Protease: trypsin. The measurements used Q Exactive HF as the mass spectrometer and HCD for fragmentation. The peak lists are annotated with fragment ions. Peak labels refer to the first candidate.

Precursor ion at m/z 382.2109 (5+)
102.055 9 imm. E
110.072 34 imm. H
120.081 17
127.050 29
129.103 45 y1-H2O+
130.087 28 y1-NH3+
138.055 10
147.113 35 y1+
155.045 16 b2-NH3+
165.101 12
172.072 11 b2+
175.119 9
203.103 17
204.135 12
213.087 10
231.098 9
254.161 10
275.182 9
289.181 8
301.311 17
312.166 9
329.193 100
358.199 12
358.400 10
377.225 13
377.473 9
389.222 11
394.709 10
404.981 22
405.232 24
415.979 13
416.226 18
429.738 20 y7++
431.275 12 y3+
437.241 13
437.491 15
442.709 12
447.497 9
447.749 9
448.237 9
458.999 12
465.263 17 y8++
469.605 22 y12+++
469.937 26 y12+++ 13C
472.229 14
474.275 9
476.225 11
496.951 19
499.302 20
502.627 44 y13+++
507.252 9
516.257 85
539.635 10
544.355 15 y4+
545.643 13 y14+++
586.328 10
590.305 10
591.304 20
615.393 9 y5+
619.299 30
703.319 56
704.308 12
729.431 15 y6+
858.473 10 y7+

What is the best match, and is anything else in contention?
- GNTEVARIHAENAIRQK (confidence 0.99)